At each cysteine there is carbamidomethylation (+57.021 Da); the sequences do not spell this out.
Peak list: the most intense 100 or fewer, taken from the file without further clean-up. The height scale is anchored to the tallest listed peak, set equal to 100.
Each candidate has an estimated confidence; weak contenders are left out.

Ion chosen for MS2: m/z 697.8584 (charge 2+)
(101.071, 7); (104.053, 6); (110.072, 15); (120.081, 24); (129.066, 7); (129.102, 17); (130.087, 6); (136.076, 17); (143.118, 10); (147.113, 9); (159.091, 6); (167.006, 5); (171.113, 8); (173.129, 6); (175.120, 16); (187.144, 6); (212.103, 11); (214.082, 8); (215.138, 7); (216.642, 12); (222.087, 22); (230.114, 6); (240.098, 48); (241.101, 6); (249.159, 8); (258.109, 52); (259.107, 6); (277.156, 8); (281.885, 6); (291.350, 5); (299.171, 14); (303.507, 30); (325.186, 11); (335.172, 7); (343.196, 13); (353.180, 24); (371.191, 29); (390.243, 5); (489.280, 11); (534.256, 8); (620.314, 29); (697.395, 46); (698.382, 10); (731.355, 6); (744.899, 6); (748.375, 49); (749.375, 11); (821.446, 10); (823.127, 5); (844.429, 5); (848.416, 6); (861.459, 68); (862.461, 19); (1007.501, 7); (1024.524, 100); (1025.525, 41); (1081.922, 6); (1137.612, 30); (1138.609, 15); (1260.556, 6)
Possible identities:
1. (ac)-NTLYLQMNSLR (confidence 85%)
2. none of these (confidence 15%)
Elemental formula: C60H99N17O19S
Precursor mass error: -0.1 ppm
Backbone bonds with an ion: 7 of 10
Neutral mass: 1393.702 Da
Residues the ladder does not order: N1-T2, N8-L10
Matched peaks:
m/z 101.071: imm Q
m/z 104.053: imm M
m/z 129.066: a1
m/z 136.076: imm Y
m/z 175.120: y1
m/z 187.144: internal TL-CO
m/z 215.138: internal TL
m/z 230.114: a2
m/z 240.098: b2-H2O
m/z 241.101: b2-H2O M+1
m/z 249.159: internal LY-CO
m/z 258.109: b2
m/z 277.156: internal LY
m/z 343.196: a3
m/z 353.180: b3-H2O
m/z 371.191: b3
m/z 489.280: y4
m/z 534.256: b4
m/z 620.314: y5
m/z 731.355: y6-NH3
m/z 748.375: y6
m/z 749.375: y6 M+1
m/z 844.429: y7-NH3
m/z 861.459: y7
m/z 862.461: y7 M+1
m/z 1007.501: y8-NH3
m/z 1024.524: y8
m/z 1025.525: y8 M+1
m/z 1137.612: y9
m/z 1138.609: y9 M+1

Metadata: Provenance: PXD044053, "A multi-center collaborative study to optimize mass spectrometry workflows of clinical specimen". The sample analysed here came from Homo sapiens. The peptides come from proteins digested with trypsin. Spectra were acquired by HCD fragmentation.